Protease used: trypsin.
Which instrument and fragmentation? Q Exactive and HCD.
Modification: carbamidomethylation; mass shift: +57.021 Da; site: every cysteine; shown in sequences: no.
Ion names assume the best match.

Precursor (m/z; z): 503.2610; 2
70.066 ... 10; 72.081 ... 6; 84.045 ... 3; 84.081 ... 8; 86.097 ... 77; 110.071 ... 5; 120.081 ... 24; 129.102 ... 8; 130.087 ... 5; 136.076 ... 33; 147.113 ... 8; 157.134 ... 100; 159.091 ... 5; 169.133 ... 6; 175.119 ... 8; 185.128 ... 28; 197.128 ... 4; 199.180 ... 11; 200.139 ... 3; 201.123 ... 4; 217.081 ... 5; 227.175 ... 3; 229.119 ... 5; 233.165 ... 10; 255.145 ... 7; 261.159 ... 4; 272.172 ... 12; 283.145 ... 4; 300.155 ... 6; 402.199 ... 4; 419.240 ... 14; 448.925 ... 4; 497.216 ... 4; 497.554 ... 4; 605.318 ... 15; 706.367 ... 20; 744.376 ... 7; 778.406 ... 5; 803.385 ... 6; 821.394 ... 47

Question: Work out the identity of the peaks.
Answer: 175.12 [y1] | 272.17 [y2] | 419.24 [y3] | 605.32 [y4] | 706.37 [y5] | 821.39 [y6] | 185.13 [b2] | 300.16 [b3] | 255.15 [y2-17] | 803.39 [y6-18] | 402.20 [y6-18^2] | 157.13 [a2] | 201.12 [int(ID-28)] | 217.08 [int(DT)] | 229.12 [int(ID)] | 70.07 [immonium P] | 86.10 [immonium L/I] | 120.08 [immonium F] | 159.09 [immonium W]

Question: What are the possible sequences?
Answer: AIDTWFPR
Reliability: 0.99

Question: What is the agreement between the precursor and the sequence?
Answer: The mass error is -0.5 ppm, as the calculated m/z is 503.2613.

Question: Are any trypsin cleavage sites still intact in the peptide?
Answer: Count: 0.

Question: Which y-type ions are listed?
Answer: y1, y2, y3, y4, y5 and y6.